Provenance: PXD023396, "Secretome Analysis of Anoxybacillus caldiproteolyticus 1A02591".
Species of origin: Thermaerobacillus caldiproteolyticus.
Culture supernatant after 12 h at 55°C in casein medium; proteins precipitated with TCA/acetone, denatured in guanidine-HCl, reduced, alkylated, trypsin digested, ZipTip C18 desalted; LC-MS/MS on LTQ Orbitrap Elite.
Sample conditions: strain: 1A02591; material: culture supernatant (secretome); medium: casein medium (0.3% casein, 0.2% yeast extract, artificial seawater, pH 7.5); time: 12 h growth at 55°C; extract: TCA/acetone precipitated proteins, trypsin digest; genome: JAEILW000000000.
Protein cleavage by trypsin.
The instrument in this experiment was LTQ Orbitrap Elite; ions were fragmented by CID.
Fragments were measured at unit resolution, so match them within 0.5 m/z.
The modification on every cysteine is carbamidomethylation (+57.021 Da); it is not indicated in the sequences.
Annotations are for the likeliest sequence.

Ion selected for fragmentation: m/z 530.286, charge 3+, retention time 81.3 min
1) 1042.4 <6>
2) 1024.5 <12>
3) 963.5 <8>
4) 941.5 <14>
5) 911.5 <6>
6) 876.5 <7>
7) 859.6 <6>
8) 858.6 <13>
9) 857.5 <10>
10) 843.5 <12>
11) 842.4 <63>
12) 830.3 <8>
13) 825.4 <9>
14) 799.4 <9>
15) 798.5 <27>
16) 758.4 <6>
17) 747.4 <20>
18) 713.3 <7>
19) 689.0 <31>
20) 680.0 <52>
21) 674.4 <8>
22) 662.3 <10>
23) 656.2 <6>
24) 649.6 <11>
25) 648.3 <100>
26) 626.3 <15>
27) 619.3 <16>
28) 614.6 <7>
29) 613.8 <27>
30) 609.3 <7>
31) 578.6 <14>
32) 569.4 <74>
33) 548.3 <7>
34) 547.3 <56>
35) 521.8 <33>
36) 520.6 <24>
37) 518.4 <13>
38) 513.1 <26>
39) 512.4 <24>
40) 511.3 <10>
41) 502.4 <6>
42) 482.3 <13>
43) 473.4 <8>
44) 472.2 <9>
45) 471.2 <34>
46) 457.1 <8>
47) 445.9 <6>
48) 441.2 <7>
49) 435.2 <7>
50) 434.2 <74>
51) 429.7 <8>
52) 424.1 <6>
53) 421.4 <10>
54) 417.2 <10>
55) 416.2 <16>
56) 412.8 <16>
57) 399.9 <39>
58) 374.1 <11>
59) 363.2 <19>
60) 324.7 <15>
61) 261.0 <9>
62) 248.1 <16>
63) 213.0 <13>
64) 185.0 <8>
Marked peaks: 213.0 (b2), 248.1 (y2), 324.7 (y6^2), 363.2 (y3), 374.1 (y7^2), 412.8 (b8-18^2), 416.2 (y4-18), 429.7 (y8-18^2), 434.2 (y4), 435.2 (y4 M+1), 471.2 (b9^2), 482.3 (y9^2), 513.1 (b5), 521.8 (b10^2), 547.3 (y5), 548.3 (y5 M+1), 569.4 (b11-18^2), 578.6 (b11^2), 609.3 (b6-17), 613.8 (b12^2), 626.3 (b6), 648.3 (y6), 662.3 (b13-18^2), 680.0 (y13-18^2), 689.0 (y13^2), 713.3 (b7), 747.4 (y7), 842.4 (b8), 843.5 (b8 M+1), 876.5 (y8), 941.5 (b9), 963.5 (y9), 1024.5 (b10-18), 1042.4 (b10)
Interpretation: VLANDLSEVTLADTK
Estimated confidence: firm, 99%
Elemental formula: C68H117N17O26 | Monoisotopic mass: 1587.8356 Da | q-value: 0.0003 | Order not shown by the fragments: V1-L2, A3-D5, T14-K15